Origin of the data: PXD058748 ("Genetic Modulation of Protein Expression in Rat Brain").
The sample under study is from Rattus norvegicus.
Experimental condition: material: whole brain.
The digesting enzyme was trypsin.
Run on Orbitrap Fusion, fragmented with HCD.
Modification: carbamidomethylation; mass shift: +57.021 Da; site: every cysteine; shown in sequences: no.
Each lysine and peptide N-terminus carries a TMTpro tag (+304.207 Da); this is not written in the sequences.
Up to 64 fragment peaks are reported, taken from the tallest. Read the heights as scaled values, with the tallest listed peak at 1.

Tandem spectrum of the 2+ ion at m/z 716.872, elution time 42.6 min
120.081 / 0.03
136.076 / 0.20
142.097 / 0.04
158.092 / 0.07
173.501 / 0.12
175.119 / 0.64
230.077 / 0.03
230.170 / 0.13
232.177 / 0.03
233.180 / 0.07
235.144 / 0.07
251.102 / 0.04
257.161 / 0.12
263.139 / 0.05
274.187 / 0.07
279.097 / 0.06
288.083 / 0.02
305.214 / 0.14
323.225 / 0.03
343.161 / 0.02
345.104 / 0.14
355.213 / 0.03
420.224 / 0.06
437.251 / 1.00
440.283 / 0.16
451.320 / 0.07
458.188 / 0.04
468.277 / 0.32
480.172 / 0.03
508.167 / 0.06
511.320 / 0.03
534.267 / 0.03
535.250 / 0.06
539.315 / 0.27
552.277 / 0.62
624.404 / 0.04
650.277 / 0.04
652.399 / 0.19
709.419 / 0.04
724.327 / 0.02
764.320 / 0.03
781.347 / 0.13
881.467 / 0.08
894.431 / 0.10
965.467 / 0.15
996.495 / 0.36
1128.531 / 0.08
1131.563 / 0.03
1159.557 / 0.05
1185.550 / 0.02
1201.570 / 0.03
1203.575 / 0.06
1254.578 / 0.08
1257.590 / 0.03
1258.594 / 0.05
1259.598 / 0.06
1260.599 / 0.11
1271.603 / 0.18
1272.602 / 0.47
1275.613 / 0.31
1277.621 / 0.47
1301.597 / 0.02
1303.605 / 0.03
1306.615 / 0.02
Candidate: YAIGGDDYVR (0.99)
PTMs: only the fixed ones
Theoretical neutral mass: 1431.7319 Da
Intensity explained: 67%
Cleavages seen: 8 of 9
Protein match: Prenylcysteine oxidase 1 (Pcyox1, Q99ML5)
Measured neutral mass: 1431.729 Da
Order not fixed by the main ion series: G5-D6
Marked peaks:
| m/z | ion |
|---|---|
| 136.076 | Imm-Y |
| 158.092 | y1-NH3 |
| 175.119 | y1 |
| 230.077 | GGD internal |
| 235.144 | YV-CO internal |
| 251.102 | DY-CO internal |
| 257.161 | y2-NH3 |
| 263.139 | YV internal |
| 274.187 | y2 |
| 279.097 | DY internal |
| 288.083 | GDD internal |
| 305.214 | whole tag |
| 343.161 | IGGD internal |
| 345.104 | GGDD internal |
| 420.224 | y3-NH3 |
| 437.251 | y3 |
| 440.283 | a1 |
| 468.277 | b1 |
| 511.320 | a2 |
| 534.267 | y4-H2O |
| 535.250 | y4-NH3 |
| 539.315 | b2 |
| 552.277 | y4 |
| 624.404 | a3 |
| 650.277 | y5-NH3 |
| 652.399 | b3 |
| 709.419 | b4 |
| 724.327 | y6 |
| 764.320 | y7-NH3 |
| 781.347 | y7 |
| 881.467 | b6 |
| 894.431 | y8 |
| 965.467 | y9 |
| 996.495 | b7 |
| 1131.563 | a8 |
| 1159.557 | b8 |